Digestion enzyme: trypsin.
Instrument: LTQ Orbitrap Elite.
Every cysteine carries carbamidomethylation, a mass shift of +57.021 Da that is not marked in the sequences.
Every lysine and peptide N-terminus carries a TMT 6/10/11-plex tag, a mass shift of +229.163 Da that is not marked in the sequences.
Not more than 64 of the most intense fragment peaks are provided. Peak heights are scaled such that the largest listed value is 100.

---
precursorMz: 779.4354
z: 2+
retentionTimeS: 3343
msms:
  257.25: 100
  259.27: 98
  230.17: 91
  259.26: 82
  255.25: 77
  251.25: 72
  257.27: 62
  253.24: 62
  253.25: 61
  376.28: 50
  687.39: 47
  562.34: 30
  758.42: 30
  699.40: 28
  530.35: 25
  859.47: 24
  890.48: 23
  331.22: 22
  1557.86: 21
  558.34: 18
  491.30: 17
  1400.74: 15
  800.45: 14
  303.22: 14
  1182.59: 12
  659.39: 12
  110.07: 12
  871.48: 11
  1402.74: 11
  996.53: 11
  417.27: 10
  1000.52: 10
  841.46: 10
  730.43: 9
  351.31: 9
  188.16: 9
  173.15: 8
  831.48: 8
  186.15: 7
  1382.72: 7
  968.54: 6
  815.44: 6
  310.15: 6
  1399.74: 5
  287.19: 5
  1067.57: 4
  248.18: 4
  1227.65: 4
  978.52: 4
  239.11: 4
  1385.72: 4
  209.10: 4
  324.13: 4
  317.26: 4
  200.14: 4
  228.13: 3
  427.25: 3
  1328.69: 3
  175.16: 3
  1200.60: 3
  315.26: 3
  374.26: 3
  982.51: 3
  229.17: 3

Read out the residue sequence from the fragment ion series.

The precursor has m/z 779.4354 and charge 2+, which gives a neutral mass of 1556.856 Da.

y ions, from the C-terminus, starting at water plus a proton (19.018):
y1 376.28: +357.26 = K(+229.16)
y2 491.30: +115.02 = D
y3 562.34: +71.04 = A
y4 699.40: +137.06 = H
y5 800.45: +101.05 = T
y6 871.48: +71.03 = A
y7 1000.52: +129.04 = E
y9 1227.65: +227.13 = a gap that may be A + R, or L/I + N, or Q + V (this step gives no order)
Gap between the last y ion and the whole peptide (MH+): 330.21 = T with the terminal +229.16

b ladder, read from the N-terminal end, beginning with a proton (1.007):
b1 331.22: +330.21 = T with the terminal +229.16
b3 558.34: +227.12 = a gap that may be A + R, or L/I + N, or Q + V (this step gives no order)
b4 687.39: +129.05 = E
b5 758.42: +71.03 = A
b6 859.47: +101.05 = T
b7 996.53: +137.06 = H
b8 1067.57: +71.04 = A
b9 1182.59: +115.02 = D
Gap from the last b ion to MH+ - H2O: 357.26 = K(+229.16)

Combined: T<227.12>EATHADK. These steps give only the mass of each gap.

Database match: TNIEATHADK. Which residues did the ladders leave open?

227.12 Da is NI, whose residues add up to 227.127.
Its calculated mass is 1556.856 Da, and the precursor gives 1556.856.

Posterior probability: 99%
Assignments:
- 110.07: imm(H)
- 230.17: intact tag
- 303.22: a1
- 310.15: int(ATH)
- 324.13: int(HAD)
- 331.22: b1
- 376.28: y1
- 417.27: a2
- 427.25: b2-H2O
- 491.30: y2
- 530.35: a3
- 558.34: b3
- 562.34: y3
- 659.39: a4
- 687.39: b4
- 699.40: y4
- 730.43: a5
- 758.42: b5
- 800.45: y5
- 831.48: a6
- 841.46: b6-H2O
- 859.47: b6
- 871.48: y6
- 968.54: a7
- 978.52: b7-H2O
- 982.51: y7-H2O
- 996.53: b7
- 1000.52: y7
- 1067.57: b8
- 1182.59: b9
- 1227.65: y9
- 1557.86: p